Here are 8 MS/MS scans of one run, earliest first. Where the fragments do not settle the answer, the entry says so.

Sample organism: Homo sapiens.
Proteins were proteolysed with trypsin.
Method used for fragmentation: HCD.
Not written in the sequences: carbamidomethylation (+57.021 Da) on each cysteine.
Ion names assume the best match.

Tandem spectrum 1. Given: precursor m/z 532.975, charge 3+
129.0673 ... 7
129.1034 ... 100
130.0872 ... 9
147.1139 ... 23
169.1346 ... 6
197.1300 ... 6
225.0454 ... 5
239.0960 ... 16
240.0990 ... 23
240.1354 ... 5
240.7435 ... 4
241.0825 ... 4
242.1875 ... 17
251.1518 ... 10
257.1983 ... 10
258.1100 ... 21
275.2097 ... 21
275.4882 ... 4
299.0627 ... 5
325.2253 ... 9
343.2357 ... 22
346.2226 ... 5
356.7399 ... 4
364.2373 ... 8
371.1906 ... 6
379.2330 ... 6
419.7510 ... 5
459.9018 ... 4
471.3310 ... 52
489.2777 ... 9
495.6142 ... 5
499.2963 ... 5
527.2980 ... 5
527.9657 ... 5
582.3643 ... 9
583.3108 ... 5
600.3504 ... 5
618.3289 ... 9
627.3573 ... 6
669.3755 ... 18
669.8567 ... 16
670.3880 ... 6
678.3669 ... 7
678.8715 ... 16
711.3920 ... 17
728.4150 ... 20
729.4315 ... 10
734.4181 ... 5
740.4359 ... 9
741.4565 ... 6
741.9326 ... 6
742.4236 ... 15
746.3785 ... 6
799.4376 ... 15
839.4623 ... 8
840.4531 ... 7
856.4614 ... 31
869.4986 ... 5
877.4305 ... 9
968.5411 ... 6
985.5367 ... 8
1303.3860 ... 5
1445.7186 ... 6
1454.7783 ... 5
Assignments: y1-H2O+ at 129.1034; y1-NH3+ at 130.0872; y1+ at 147.1139; b2+ at 242.1875; y2-H2O+ at 257.1983; y2+ at 275.2097; int(PVK) at 325.2253; a3+ at 343.2357; y4+ at 471.3310; b4+ at 499.2963; precursor-NH3+++ at 527.2980; y5-H2O+ at 582.3643; y12-NH3++ at 669.8567; y12++ at 678.3669; b7+ at 740.4359; y13++ at 742.4236; y7-H2O+ at 839.4623; y7-NH3+ at 840.4531; y9+ at 985.5367
Match: LKEQLGAQQ[Deamidated]EPVKK 95%

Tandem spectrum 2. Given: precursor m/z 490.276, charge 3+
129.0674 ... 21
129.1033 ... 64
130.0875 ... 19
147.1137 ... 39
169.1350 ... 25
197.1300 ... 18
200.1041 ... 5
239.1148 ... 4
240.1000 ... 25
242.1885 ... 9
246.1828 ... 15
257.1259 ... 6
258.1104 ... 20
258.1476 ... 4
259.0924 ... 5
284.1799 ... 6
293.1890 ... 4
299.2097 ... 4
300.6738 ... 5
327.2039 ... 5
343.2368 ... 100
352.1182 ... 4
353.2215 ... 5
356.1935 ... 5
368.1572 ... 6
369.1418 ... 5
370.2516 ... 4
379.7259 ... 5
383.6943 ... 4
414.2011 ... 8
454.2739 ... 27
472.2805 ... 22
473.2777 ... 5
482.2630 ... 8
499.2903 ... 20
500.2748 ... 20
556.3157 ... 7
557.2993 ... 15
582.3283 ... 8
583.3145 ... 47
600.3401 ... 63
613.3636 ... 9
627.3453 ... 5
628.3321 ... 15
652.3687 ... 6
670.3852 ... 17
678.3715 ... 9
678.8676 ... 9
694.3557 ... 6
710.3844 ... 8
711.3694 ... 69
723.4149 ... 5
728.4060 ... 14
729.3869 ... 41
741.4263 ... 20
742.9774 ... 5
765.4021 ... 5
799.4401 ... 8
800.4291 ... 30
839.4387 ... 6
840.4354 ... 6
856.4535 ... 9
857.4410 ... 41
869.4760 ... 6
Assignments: int(GA) at 129.0674; y1-H2O+ at 129.1033; y1-NH3+ at 130.0875; y1+ at 147.1137; int(PV-CO) at 169.1350; int(PV) at 197.1300; int(AQ) at 200.1041; int(QE-H2O) at 240.1000; b2+ at 242.1885; y2+ at 246.1828; int(QQ) at 257.1259; int(QE) at 258.1104; int(KE) at 258.1476; int(EQ[Deamidated]) at 259.0924; y5++ at 300.6738; y3+ at 343.2368; b3-H2O+ at 353.2215; y6-NH3++ at 356.1935; y4-H2O+ at 454.2739; y4+ at 472.2805; b4-H2O+ at 482.2630; b4+ at 500.2748; y5-H2O+ at 582.3283; y5-NH3+ at 583.3145; y5+ at 600.3401; b5+ at 613.3636; b6-H2O+ at 652.3687; b6+ at 670.3852; y12++ at 678.3715; y12++ 13C at 678.8676; y6-H2O+ at 710.3844; y6-NH3+ at 711.3694; b7-H2O+ at 723.4149; y6+ at 728.4060; b7+ at 741.4263; y7+ at 799.4401; y8-NH3+ at 839.4387; y8-NH3+ 13C at 840.4354; y8+ at 856.4535; b8+ at 869.4760
Match: LKEQ[Deamidated]LGAQQEPVK 99%

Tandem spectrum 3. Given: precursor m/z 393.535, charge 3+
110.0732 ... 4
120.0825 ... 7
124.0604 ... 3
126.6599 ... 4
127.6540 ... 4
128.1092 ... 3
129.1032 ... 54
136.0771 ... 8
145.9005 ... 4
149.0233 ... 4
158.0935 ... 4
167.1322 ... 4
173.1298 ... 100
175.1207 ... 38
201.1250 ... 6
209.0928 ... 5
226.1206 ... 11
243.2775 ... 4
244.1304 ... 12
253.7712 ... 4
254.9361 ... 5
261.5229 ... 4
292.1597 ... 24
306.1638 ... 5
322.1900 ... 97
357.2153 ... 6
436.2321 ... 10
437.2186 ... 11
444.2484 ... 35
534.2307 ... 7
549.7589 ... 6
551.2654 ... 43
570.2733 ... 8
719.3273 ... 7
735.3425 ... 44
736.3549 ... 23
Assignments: imm F at 120.0825; y1-NH3+ at 158.0935; a2+ at 173.1298; y1+ at 175.1207; b2+ at 201.1250; int(KD) at 244.1304; y2+ at 322.1900; int(LKD) at 357.2153; y3+ at 437.2186; b4+ at 444.2484; y4-NH3+ at 534.2307; y4+ at 551.2654; y6+ at 735.3425
Match: SLKDPSNN[Deamidated]FR 90%; SLKDPSN[Deamidated]NFR 5%
Too few site-determining ions to place the modification firmly.

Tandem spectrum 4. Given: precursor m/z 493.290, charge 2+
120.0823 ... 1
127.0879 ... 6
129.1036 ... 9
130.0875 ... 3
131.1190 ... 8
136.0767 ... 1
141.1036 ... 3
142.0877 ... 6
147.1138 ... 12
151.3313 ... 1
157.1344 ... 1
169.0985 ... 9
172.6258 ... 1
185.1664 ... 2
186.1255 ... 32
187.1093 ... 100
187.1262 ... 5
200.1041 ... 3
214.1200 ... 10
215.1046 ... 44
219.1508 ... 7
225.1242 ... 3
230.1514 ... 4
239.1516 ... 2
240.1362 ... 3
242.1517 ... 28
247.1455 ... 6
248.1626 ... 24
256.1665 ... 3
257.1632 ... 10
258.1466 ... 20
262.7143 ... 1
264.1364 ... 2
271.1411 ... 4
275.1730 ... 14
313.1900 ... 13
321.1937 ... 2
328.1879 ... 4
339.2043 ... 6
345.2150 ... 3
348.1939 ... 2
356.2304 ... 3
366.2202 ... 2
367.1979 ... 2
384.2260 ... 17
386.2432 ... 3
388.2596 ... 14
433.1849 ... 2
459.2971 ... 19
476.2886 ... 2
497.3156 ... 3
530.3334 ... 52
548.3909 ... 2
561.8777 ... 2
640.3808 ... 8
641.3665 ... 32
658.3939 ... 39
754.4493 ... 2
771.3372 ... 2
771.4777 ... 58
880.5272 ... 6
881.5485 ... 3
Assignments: y1-H2O+ at 129.1036; y1-NH3+ at 130.0875; y1+ at 147.1138; a2+ at 187.1093; int(QA) at 200.1041; b2+ at 215.1046; y4++ at 230.1514; int(LQ) at 242.1517; int(AAI) at 256.1665; y2-H2O+ at 257.1632; y2-NH3+ at 258.1466; int(QAA) at 271.1411; y2+ at 275.1730; int(LQA) at 313.1900; b3+ at 328.1879; int(LQAA) at 384.2260; y7++ at 386.2432; y3+ at 388.2596; y4+ at 459.2971; y5+ at 530.3334; y6-NH3+ at 641.3665; y6+ at 658.3939; y7-NH3+ at 754.4493; y7+ at 771.4777
Match: N[Deamidated]VLQAAIQK 99%

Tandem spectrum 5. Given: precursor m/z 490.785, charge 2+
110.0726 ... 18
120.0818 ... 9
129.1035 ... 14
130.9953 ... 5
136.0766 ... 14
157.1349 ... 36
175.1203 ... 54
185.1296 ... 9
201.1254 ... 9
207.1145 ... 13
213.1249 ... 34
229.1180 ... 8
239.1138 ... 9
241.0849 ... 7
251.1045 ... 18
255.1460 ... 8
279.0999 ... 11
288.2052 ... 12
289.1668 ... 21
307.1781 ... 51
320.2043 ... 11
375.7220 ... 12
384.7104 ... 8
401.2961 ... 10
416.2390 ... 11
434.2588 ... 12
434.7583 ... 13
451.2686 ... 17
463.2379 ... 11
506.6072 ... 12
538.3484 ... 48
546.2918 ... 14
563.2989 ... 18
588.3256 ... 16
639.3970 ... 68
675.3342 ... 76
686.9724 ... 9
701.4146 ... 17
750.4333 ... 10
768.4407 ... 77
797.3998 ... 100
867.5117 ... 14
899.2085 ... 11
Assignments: imm H at 110.0726; y1+ at 175.1203; a2+ at 185.1296; int(VE-CO) at 201.1254; b2+ at 213.1249; int(VE) at 229.1180; int(TH) at 239.1138; y2+ at 288.2052; y5++ at 320.2043; y6-H2O++ at 375.7220; y7++ at 434.2588; y7++ 13C at 434.7583; y4+ at 538.3484; y5+ at 639.3970; y6-H2O+ at 750.4333; y6+ at 768.4407; y7+ at 867.5117
Match: [Acetyl]-AVETHLLR 99%

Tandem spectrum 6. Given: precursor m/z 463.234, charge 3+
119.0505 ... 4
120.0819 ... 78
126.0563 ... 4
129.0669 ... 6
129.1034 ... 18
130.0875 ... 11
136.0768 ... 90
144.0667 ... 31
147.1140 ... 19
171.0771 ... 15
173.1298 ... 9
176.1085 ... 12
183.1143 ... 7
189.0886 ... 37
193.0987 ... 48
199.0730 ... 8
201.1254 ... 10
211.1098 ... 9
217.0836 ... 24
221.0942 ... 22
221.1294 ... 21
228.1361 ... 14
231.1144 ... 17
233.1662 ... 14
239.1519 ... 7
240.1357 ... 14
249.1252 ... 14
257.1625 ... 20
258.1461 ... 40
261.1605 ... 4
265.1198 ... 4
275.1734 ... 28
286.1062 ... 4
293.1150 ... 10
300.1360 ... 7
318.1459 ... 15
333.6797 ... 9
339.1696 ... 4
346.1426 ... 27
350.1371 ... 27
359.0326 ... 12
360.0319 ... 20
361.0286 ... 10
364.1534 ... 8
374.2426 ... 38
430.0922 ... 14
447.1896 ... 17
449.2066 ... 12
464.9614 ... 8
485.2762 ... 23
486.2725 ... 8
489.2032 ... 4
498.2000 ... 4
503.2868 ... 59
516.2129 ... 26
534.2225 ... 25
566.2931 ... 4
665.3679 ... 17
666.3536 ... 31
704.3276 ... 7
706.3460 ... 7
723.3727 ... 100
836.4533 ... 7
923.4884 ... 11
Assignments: imm F at 120.0819; y1-H2O+ at 129.1034; y1-NH3+ at 130.0875; imm Y at 136.0768; y1+ at 147.1140; int(SL-CO) at 173.1298; int(SL-H2O) at 183.1143; a2+ at 189.0886; int(GY-CO) at 193.0987; b2-H2O+ at 199.0730; int(SL) at 201.1254; b2+ at 217.0836; int(GY) at 221.0942; int(TF-CO) at 221.1294; int(VQ) at 228.1361; int(TF-H2O) at 231.1144; int(TF) at 249.1252; y2-H2O+ at 257.1625; y2-NH3+ at 258.1461; int(YE-CO) at 265.1198; y2+ at 275.1734; int(YE) at 293.1150; y5++ at 333.6797; b3-H2O+ at 346.1426; int(GYE) at 350.1371; b3+ at 364.1534; y3+ at 374.2426; b4-H2O+ at 447.1896; int(GYEV) at 449.2066; y4-H2O+ at 485.2762; y4+ at 503.2868; b5-H2O+ at 534.2225; y5+ at 666.3536; b7-H2O+ at 704.3276; y6-NH3+ at 706.3460; y6+ at 723.3727; y7+ at 836.4533; y8+ at 923.4884
Match: DTFTSLGYEVQK 99%

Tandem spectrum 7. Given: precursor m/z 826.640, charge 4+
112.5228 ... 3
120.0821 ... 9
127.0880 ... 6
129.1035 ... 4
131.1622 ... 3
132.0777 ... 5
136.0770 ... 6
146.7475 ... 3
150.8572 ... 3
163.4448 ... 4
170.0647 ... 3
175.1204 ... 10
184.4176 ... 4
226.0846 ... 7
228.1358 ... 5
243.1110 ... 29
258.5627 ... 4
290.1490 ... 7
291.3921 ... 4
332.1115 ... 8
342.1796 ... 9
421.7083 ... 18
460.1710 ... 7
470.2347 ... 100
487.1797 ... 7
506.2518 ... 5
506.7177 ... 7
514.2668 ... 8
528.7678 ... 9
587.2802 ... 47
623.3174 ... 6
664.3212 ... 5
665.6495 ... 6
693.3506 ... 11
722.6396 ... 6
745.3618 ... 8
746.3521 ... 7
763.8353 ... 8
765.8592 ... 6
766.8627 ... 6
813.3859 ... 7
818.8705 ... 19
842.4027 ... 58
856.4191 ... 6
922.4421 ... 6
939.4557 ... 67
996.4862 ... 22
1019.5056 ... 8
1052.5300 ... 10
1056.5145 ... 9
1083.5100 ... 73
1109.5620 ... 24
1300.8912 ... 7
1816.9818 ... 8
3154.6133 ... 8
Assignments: imm F at 120.0821; y1+ at 175.1204; b2-NH3+ at 226.0846; int(QV) at 228.1358; b2+ at 243.1110; y2+ at 290.1490; int(TDD) at 332.1115; y8++ at 421.7083; int(TDDQ) at 460.1710; y9++ at 470.2347; b4+ at 487.1797; y5+ at 587.2802; y7+ at 745.3618; y8+ at 842.4027; y9-NH3+ at 922.4421; y9+ at 939.4557; y10+ at 996.4862; b9+ at 1056.5145; y11+ at 1083.5100
Match: NQDEIN[Deamidated]KNVMSAFGLTDDQVSGPPSAPAEDR 40%; NQDEINKN[Deamidated]VMSAFGLTDDQVSGPPSAPAEDR 35%; NQDEINKNVMSAFGLTDDQ[Deamidated]VSGPPSAPAEDR 10%
Too few site-determining ions to place the modification firmly.

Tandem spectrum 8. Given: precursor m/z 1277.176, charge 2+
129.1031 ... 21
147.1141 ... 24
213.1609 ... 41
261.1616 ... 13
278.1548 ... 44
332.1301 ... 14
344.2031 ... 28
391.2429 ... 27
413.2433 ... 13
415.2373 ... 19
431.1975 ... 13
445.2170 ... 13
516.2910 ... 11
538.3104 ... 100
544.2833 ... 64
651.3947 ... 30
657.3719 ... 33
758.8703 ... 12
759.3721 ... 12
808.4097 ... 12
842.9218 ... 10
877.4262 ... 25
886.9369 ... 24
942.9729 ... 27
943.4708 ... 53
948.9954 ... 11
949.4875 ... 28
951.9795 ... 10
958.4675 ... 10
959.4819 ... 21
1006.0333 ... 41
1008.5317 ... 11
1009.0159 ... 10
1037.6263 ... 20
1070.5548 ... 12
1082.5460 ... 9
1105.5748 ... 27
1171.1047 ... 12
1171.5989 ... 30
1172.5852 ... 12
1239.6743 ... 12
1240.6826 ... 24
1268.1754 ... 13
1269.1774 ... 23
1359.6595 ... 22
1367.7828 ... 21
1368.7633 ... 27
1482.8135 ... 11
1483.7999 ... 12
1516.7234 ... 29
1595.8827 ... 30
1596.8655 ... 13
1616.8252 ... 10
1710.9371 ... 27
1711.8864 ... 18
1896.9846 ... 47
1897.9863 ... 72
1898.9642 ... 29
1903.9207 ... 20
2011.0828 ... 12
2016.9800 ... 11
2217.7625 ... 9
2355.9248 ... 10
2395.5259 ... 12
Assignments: y1-H2O+ at 129.1031; y1+ at 147.1141; b2+ at 213.1609; int(IF) at 261.1616; y2+ at 278.1548; int(MAE) at 332.1301; b3+ at 344.2031; y3+ at 391.2429; b4+ at 415.2373; int(LMAE) at 445.2170; a5+ at 516.2910; y4+ at 538.3104; b5+ at 544.2833; y5+ at 651.3947; b6+ at 657.3719; b14++ at 758.8703; b14++ 13C at 759.3721; b15++ at 808.4097; b16-H2O++ at 842.9218; b17-NH3++ at 886.9369; b18-H2O++ at 942.9729; b18-NH3++ at 943.4708; y17++ at 948.9954; b18++ at 951.9795; b9+ at 958.4675; b19++ at 1008.5317; y9+ at 1037.6263; y20++ at 1105.5748; y21++ at 1171.1047; y21++ 13C at 1171.5989; y11+ at 1239.6743; precursor-H2O++ at 1268.1754; y12+ at 1367.7828; y13+ at 1482.8135; b14+ at 1516.7234; y14+ at 1595.8827; y15+ at 1710.9371; y17+ at 1896.9846; y17+ 13C at 1897.9863
Match: VLMAEIGEDLDKSDVSSLIFLMK 99%